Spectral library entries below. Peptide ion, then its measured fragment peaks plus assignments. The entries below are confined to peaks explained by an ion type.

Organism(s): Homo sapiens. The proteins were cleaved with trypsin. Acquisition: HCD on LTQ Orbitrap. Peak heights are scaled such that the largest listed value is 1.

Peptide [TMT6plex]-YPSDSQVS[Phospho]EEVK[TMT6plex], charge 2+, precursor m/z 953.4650
```text
185.09(0.012) internal PS
230.17(0.299) intact tag
365.24(0.124) a1
376.28(0.150) y1
393.23(0.291) b1
475.34(0.089) y2
515.21(0.011) internal PSDSQ
604.39(0.039) y3
692.34(0.131) b4
708.36(0.053) y11-H3PO4++
733.43(0.034) y4
779.38(0.023) b5
802.45(0.073) y5-H3PO4
879.44(0.022) a6
901.52(0.063) y6-H3PO4
904.48(1.000) precursor-H3PO4++
907.43(0.037) b6
1006.50(0.024) b7
1075.53(0.031) b8-H3PO4
1116.61(0.114) y8-H3PO4
1204.57(0.012) b9-H3PO4
1333.61(0.028) b10-H3PO4
1415.72(0.123) y11-H3PO4
```
Chance of being right: 99%

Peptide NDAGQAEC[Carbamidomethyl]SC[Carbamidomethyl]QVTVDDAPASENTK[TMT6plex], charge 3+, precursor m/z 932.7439
```text
101.07(0.034) imm. Q
133.04(0.039) imm. C(cam)
141.10(0.147) internal AP-CO
169.10(0.114) internal AP
173.13(0.111) internal VT-CO
201.12(0.116) internal VT
228.13(0.035) internal QV
230.08(0.149) b2
230.17(0.142) intact tag
238.12(0.043) internal PAS-H2O
256.13(0.068) internal PAS
257.12(0.047) internal AGQ
289.10(0.052) internal C[Carbamidomethyl]Q
301.11(0.125) b3
330.13(0.076) internal VDD
358.14(0.040) b4
361.12(0.040) internal AEC[Carbamidomethyl]
376.28(0.341) y1
385.17(0.044) internal PASE
431.18(0.062) internal TVDD
477.32(0.266) y2
479.26(0.084) y7-H2O++
486.20(0.075) b5
488.27(0.381) y7++
499.21(0.039) internal PASEN
523.79(0.036) y8++
536.16(0.046) internal C[Carbamidomethyl]SC[Carbamidomethyl]Q
540.20(0.042) b6-NH3
557.23(0.088) b6
574.34(0.042) y3-NH3
591.37(0.406) y3
669.25(0.048) b7-NH3
686.27(0.077) b7
702.40(0.044) y4-H2O
720.41(0.211) y4
789.43(0.043) y5-H2O
790.42(0.044) y5-NH3
807.44(0.416) y5
846.30(0.070) b8
878.48(0.203) y6
957.52(0.107) y7-H2O
958.51(0.105) y7-NH3
975.53(1.000) y7
1046.57(0.121) y8
1161.59(0.064) y9
1221.42(0.045) b11
1258.61(0.037) y10-H2O
1276.62(0.144) y10
1476.74(0.023) y12
```
Chance of being right: 99%

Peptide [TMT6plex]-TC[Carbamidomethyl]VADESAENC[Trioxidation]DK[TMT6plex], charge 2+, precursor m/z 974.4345
```text
230.17(0.318) intact tag
303.22(0.025) a1
331.22(0.081) b1
359.25(0.020) y1-NH3
376.28(1.000) y1
463.25(0.024) a2
473.29(0.032) y2-H2O
491.25(0.132) b2
491.30(0.979) y2
562.32(0.095) a3
590.32(0.180) b3
633.36(0.028) a4
642.30(0.081) y3
661.35(0.146) b4
739.31(0.019) y4-NH3
776.38(0.329) b5
877.43(0.038) a6
905.42(0.190) b6
964.46(0.023) a7
992.45(0.140) b7
1035.49(0.026) a8
1045.48(0.040) b8-H2O
1063.49(0.103) b8
1164.54(0.029) a9
1192.53(0.111) b9
1306.58(0.173) b10
```
Chance of being right: 90%